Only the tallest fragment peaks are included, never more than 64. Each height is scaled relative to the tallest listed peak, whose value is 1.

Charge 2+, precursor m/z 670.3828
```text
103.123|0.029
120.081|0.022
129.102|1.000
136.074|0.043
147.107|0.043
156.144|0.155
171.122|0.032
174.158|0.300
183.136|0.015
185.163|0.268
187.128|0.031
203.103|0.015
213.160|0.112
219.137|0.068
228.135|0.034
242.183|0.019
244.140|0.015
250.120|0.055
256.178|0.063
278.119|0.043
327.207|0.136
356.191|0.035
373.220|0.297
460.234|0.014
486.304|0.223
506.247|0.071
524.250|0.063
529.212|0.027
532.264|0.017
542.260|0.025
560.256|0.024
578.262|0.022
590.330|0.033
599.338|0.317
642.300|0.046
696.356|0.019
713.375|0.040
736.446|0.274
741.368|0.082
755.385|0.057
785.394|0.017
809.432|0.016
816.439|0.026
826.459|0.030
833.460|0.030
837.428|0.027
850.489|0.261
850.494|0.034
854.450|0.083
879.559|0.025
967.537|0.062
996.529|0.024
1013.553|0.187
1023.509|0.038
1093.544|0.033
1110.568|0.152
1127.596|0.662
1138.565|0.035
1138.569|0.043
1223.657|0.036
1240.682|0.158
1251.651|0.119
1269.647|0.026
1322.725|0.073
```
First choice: VINYNHLLPTR
Confidence: 90%
Close rivals: none close
Chemical formula: C61H98N18O16
Theoretical neutral mass: 1338.7408 Da
Precursor mass error: +7.6 ppm
Intensity explained: 49%
Cleavages seen: 8 of 10
Residues the ladder does not order: P9-R11
Labelled peaks:
mz,ion
136.074,Imm-Y
185.163,a2
213.160,b2
228.135,internal IN
356.191,y3-NH3
373.220,y3
486.304,y4
529.212,internal NYNH
713.375,a6
736.446,y6
741.368,b6
826.459,a7
833.460,y7-NH3
837.428,b7-NH3
850.489,y7
854.450,b7
967.537,b8
996.529,y8-NH3
1013.553,y8
1110.568,y9-NH3
1127.596,y9
1223.657,y10-NH3
1240.682,y10

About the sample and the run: Protein digestion was performed with trypsin.